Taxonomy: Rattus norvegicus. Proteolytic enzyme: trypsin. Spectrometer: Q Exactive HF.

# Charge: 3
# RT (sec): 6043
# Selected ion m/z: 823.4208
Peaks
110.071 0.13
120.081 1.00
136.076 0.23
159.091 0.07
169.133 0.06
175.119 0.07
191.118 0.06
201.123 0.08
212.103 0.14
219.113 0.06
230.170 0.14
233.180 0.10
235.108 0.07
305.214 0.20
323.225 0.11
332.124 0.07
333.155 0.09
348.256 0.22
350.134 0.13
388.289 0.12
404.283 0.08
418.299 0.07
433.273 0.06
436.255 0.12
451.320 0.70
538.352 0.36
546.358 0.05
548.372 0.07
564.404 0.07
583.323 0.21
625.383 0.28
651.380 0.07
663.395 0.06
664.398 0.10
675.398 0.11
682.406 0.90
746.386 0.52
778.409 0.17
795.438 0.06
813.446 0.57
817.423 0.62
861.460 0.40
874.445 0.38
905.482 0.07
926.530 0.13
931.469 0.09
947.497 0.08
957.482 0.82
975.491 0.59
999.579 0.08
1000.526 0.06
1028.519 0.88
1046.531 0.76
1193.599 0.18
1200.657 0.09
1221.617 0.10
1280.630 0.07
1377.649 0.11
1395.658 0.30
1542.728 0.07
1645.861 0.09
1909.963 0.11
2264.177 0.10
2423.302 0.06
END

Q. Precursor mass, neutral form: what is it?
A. It is 2467.241 Da, since (m/z − 1.00728) × 3 gives that value.

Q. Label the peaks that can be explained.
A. [(451.320, "y1 +K(tmtpro)"), (538.352, "y2 +S"), (625.383, "y3 +S"), (682.406, "y4 +G"), (813.446, "y5 +M"), (926.530, "y6 +L"), (436.255, "b1 +(tmtpro)-M"), (583.323, "b2 +F"), (746.386, "b3 +Y"), (817.423, "b4 +A"), (874.445, "b5 +G"), (975.491, "b6 +T"), (1046.531, "b7 +A"), (1193.599, "b8 +F"), (1280.630, "b9 +S"), (1395.658, "b10 +D"), (1542.728, "b11 +F"), (664.398, "y4-H2O"), (795.438, "y5-H2O"), (957.482, "b6-H2O"), (1028.519, "b7-H2O"), (1377.649, "b10-H2O"), (947.497, "a6"), (191.118, "internal AF-CO"), (219.113, "internal AF"), (235.108, "internal YA"), (332.124, "internal FSD-H2O"), (350.134, "internal FSD"), (120.081, "imm(F)"), (136.076, "imm(Y)"), (305.214, "whole tag")]

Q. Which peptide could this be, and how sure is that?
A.
1) (tmtpro)-MFYAGTAFSDFLMGSSK(tmtpro) (0.99)